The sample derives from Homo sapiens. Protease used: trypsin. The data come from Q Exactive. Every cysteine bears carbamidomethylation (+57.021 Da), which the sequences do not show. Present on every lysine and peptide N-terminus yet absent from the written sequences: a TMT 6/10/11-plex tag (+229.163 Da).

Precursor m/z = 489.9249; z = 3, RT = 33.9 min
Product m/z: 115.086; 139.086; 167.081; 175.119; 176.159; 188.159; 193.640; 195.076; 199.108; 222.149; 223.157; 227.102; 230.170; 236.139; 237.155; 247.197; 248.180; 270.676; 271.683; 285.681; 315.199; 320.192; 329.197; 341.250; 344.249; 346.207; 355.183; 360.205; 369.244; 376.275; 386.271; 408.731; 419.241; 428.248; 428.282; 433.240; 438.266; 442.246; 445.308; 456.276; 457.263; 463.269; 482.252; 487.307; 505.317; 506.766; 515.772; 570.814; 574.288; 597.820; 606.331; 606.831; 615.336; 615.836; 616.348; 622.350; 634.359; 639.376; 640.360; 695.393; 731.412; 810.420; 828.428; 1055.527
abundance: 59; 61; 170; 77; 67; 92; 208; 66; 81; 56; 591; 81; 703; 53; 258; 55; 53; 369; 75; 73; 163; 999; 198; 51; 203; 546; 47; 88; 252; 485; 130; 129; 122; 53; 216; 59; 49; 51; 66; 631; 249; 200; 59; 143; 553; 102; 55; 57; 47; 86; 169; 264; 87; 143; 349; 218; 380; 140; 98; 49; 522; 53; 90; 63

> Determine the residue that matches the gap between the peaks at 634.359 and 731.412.
gap=97.053; residue=proline (P); residue mass=97.053

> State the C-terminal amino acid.
That is lysine (K).

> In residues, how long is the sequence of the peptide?
Residues: 8.

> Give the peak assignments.
y1 +K at 376.275 | y2 +E at 505.317 | y3 +E at 634.359 | y4 +P at 731.412 | b1 +R at 386.271 | b1++ at 193.640 | b2++ +S at 237.155 | b3++ +P at 285.681 | y2-H2O at 487.307 | y3-H2O at 616.348 | b2-NH3 at 456.276 | b4-H3PO4 at 639.376 | b4-H3PO4++ at 320.192 | b6-H3PO4++ at 433.240 | a2 at 445.308 | precursor-H3PO4+++ at 457.263 | int. PE-CO at 199.108 | int. PE at 227.102 | whole tag at 230.170

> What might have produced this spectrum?
RSPS(+79.97)PEEK (confident)

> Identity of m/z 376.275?
m/z 376.275 is assigned as y1, that is, the last residue (K), charge 1+.

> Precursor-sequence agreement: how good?
Calculated m/z: 489.9251; error: -0.5 ppm.

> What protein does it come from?
DnaJ homolog subfamily B member 2 (DNAJB2, P25686), residues 310 to 317.